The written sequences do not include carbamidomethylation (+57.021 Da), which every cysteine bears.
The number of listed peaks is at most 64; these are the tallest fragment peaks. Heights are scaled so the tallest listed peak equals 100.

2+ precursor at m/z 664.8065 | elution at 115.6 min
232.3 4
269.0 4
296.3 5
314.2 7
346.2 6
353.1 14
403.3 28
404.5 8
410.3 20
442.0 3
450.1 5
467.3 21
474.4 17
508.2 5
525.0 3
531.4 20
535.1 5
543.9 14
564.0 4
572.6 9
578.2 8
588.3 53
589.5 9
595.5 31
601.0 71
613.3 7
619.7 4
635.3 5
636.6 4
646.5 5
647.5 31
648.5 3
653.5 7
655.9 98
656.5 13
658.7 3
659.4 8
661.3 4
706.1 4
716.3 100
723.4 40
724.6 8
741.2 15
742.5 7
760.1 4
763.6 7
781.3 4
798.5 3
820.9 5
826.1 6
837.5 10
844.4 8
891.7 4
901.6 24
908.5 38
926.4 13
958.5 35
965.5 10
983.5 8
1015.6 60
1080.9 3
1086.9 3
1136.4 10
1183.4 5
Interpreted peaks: 232.3 (y(2) +GR), 346.2 (y(4) +GG), 403.3 (y(5) +G), 474.4 (y(6) +A), 531.4 (y(7) +G), 588.3 (y(8) +G), 659.4 (y(9) +A), 716.3 (y(10) +G), 844.4 (y(11) +Q), 901.6 (y(12) +G), 958.5 (y(13) +G), 1015.6 (y(14) +G), 543.9 (y(15)++ +A), 572.6 (y(16)++ +G), 601.0 (y(17)++ +G), 314.2 (b(5)), 613.3 (b(9)), 741.2 (b(11) +GA), 798.5 (b(12) +G), 926.4 (b(14) +GA), 983.5 (b(15) +G), 296.3 (b(5)-H2O), 353.1 (b(6)-H2O), 410.3 (b(7)-H2O), 467.3 (b(8)-H2O), 723.4 (b(11)-H2O), 781.3 (b(12)-NH3), 837.5 (b(13)-H2O), 908.5 (b(14)-H2O), 965.5 (b(15)-H2O), 1136.4 (b(18)-H2O), 655.9 (precursor-H2O++), 589.5 (y(8) iso1), 724.6 (b(11)-H2O iso1)
Call: GAGGAGGGQGAGGAGGGGR
Certainty: secure
Modified residues: none
Calculated mass: 1327.5977 Da
Precursor error: +0.5 ppm
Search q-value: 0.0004

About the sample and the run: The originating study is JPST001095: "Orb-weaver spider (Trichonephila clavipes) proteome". Organism of origin: Trichonephila clavipes. The sample: material: dragline silk. The protease used was trypsin. Run on LTQ Orbitrap. Fragment masses are of low resolution, good to about 0.5 m/z.